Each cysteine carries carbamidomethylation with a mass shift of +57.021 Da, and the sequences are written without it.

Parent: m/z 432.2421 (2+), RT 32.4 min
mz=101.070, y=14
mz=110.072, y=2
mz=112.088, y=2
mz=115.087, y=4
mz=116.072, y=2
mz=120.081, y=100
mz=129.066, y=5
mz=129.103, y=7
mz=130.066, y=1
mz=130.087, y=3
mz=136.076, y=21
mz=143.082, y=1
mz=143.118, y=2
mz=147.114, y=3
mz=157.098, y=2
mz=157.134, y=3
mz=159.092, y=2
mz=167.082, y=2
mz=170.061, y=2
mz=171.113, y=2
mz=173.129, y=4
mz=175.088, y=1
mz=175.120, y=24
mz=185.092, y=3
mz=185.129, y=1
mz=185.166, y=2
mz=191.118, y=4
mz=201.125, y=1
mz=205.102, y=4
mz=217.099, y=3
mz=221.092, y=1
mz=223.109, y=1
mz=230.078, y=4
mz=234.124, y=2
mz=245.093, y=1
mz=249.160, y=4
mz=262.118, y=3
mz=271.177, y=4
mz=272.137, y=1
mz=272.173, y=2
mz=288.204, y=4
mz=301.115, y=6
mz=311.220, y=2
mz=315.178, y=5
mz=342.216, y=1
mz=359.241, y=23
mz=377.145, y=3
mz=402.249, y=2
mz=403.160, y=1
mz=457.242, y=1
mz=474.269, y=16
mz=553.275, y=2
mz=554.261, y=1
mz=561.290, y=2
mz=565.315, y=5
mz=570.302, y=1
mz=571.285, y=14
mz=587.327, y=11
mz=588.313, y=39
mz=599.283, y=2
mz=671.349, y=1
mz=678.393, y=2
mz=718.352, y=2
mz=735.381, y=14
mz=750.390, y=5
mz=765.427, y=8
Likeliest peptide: LYGLQNR [0.90]
Modifications: none | Formula: C38H62N12O11 | Precursor error: +4.1 ppm | Share of listed intensity explained: 20% | Cleavages seen: 3 of 6 | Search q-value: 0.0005 | Order not fixed by the main ion series: G3-N6
What each peak is: y1 (175.12) | imm(Y) (136.08) | imm(Q) (101.07) | y5 (587.33) | y6 (750.39) | a2 (249.16) | imm(R-NH3) (112.09) | y2-NH3 (272.14) | y5-NH3 (570.30) | b6-H2O (671.35)
Apparently also in the isolation window: GAFNDAIR, charge 2, m/z 432.22; its peaks: b2 (129.07) | y2 (288.20) | y3 (359.24) | y4 (474.27) | y5 (588.31) | y6 (735.38)

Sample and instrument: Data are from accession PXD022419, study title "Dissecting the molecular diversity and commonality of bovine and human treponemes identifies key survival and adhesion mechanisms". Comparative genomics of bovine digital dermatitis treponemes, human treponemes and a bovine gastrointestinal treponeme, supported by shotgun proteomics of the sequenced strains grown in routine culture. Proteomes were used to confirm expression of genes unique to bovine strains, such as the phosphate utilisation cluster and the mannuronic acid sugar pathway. Conditions of this sample: material: cell pellet. The digest was prepared with trypsin. Instrument: Q Exactive.